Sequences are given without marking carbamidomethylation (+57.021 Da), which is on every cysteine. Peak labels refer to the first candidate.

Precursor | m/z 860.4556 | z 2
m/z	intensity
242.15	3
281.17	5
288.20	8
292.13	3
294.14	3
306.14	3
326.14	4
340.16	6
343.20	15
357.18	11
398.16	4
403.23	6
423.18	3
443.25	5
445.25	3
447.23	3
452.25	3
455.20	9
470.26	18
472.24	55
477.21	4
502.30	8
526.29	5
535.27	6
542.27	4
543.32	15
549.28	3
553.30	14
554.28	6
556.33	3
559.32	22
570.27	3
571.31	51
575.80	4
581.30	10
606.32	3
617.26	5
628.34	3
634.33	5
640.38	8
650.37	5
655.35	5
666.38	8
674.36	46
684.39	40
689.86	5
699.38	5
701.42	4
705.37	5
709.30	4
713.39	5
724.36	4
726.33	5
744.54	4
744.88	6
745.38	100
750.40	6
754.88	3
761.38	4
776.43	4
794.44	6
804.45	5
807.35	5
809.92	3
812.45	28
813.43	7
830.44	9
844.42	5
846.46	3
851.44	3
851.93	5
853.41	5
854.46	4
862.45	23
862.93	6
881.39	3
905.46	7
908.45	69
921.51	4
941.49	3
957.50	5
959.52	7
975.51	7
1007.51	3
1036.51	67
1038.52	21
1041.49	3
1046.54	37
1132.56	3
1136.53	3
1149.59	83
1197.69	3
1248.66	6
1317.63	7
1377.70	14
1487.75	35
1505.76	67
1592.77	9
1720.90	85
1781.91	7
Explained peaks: {"288.20": "y2", "403.23": "y3", "502.30": "y4", "559.32": "y5", "674.36": "y6", "745.38": "y7", "908.45": "y8", "1036.51": "y9", "1149.59": "y10", "1248.66": "y11", "1377.70": "y12", "1505.76": "y13", "809.92": "y14^2", "343.20": "b3", "472.24": "b4", "571.31": "b5", "684.39": "b6", "812.45": "b7", "975.51": "b8", "1046.54": "b9", "1132.56": "y10-NH3", "1487.75": "y13-H2O", "744.88": "y13-NH3^2", "553.30": "b5-H2O", "554.28": "b5-NH3", "666.38": "b6-H2O", "794.44": "b7-H2O", "957.50": "b8-H2O", "543.32": "a5", "851.44": "parent-H2O^2", "851.93": "parent-NH3^2", "357.18": "QEV internal"}
Likeliest peptide: TLQEVLQYAN(deam)GVDIR, probability 0.99
Modifications: deamidation on N10; Calculated monoisotopic mass: 1718.8839 Da; Mass error: +7.4 ppm; Share of listed intensity explained: 65%; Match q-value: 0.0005; Measured neutral mass: 1718.897 Da; Residues the ladder does not order: I14-R15

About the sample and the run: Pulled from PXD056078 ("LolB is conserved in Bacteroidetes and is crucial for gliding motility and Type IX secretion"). Derived from Flavobacterium johnsoniae. The digest was prepared with trypsin. Measurements were performed with timsTOF Pro as the instrument.